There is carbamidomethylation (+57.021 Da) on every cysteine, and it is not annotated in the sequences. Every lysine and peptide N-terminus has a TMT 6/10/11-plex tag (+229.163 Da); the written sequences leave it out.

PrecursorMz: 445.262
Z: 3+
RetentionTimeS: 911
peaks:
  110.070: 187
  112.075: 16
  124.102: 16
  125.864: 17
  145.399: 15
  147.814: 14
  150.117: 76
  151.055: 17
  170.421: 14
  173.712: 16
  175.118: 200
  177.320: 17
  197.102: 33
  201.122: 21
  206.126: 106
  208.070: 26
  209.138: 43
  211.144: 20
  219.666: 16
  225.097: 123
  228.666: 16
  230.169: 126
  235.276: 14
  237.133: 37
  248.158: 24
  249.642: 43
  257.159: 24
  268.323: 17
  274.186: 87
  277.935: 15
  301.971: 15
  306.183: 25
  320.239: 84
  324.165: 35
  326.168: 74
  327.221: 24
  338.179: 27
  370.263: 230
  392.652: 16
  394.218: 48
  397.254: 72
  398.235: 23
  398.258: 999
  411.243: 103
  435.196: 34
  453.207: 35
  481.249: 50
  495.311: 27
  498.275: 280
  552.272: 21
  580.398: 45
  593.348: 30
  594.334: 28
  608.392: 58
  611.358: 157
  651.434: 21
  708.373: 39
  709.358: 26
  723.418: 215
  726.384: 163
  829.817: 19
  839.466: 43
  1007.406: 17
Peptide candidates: {"PAPLDLSHVR": "99%"}
PTMs: only the fixed ones | Formula: C57[13C]4H101N16[15N]O16 | Theoretical neutral mass: 1332.7717 Da | Matched intensity: 85% | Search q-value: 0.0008 | Measured neutral mass: 1332.764 Da
Identified fragments:
- 110.070: Imm-H
- 175.118: y1
- 197.102: internal SH-CO
- 201.122: internal LS
- 206.126: y3^2+
- 209.138: internal HV-CO
- 211.144: internal PL
- 225.097: internal SH
- 230.169: cleaved tag
- 237.133: internal HV
- 249.642: y4^2+
- 257.159: y2-NH3
- 274.186: y2
- 306.183: y5^2+
- 324.165: internal SHV
- 326.168: internal PLD
- 327.221: b1
- 338.179: internal LSH
- 370.263: a2
- 394.218: y3-NH3
- 398.258: b2
- 411.243: y3
- 453.207: internal DLSH
- 481.249: y4-NH3
- 495.311: b3
- 498.275: y4
- 580.398: a4
- 593.348: y5-H2O
- 594.334: y5-NH3
- 608.392: b4
- 611.358: y5
- 708.373: y6-H2O
- 709.358: y6-NH3
- 723.418: b5
- 726.384: y6
- 839.466: y7

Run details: Peptides were produced with trypsin as the protease. Dissociation method: HCD.